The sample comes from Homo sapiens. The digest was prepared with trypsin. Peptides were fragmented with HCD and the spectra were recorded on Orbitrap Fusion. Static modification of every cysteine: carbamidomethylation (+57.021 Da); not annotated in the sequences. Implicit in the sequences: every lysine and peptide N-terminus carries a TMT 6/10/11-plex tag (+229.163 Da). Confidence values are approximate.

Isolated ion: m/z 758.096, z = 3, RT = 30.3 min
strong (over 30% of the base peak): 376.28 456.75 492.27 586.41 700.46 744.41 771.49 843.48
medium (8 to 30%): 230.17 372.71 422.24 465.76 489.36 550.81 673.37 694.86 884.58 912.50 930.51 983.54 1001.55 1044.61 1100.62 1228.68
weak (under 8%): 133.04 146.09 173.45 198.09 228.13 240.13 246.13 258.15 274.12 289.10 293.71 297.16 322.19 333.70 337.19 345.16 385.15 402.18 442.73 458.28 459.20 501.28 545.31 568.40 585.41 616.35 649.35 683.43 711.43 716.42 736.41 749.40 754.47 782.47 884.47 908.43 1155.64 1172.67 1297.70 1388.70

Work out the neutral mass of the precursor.
Subtract 1.00728 from the m/z and multiply the result by 3: 2271.266 Da.

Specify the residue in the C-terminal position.
The residue is lysine (K).

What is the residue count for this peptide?
It contains 18 residues.

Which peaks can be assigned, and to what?
immonium C(cam) 133.04 | VQ internal 228.13 | intact tag 230.17 | AVS-H2O internal 240.13 | CI-CO internal 246.13 | AVS internal 258.15 | CI internal 274.12 | QC internal 289.10 | y3 2+ 293.71 | CIA internal 345.16 | y1 376.28 | QCI internal 402.18 | b2 458.28 | AVQC internal 459.20 | y2 489.36 | b3 545.31 | y3-H2O 568.40 | y3 586.41 | b4 616.35 | b5 673.37 | y4-NH3 683.43 | y4 700.46 | a6 716.42 | b6 744.41 | y5-NH3 754.47 | y5 771.49 | b7 843.48 | y6 884.58 | b8-H2O 912.50 | b8 930.51 | b9-H2O 983.54 | b9 1001.55 | y7 1044.61 | b10 1100.62 | y8-NH3 1155.64 | y8 1172.67 | b11 1228.68 | b12 1388.70

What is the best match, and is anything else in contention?
#1 DLSAGAVSAVQCIANPIK: 99%

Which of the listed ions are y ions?
y1, y2, y3, y4, y5, y6, y7 and y8.

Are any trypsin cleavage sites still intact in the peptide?
It has none.

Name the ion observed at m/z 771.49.
m/z 771.49 is assigned as y5, that is, the last 5 residues (ANPIK), charge 1+.